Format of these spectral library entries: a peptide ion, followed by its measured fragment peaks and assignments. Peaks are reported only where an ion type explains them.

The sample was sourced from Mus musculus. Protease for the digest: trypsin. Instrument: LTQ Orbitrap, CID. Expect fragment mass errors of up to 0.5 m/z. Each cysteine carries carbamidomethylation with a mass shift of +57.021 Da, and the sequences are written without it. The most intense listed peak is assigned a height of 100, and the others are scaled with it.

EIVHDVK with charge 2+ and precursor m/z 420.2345
215.14 [22%] a2
243.20 [40%] b2
299.36 [14%] y5^2
361.35 [8%] y3
451.31 [8%] a4
479.39 [10%] b4
498.30 [33%] y4
594.43 [6%] b5
597.44 [100%] y5
598.50 [18%] y5 M+1
693.46 [21%] b6
Confidence in the match: 0.95

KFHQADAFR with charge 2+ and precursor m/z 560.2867
276.22 [12%] b2
393.28 [38%] y3
395.29 [9%] b3-H2O
413.33 [20%] b3
422.92 [71%] y7^2
496.41 [85%] y8^2
508.40 [10%] y4
524.32 [17%] b4-NH3
541.36 [59%] b4
551.52 [100%] p-H2O^2
579.28 [23%] y5
707.42 [40%] y6
708.46 [13%] y6 M+1
727.40 [32%] b6
844.48 [54%] y7
845.47 [20%] y7 M+1
991.54 [14%] y8
Confidence in the match: 0.99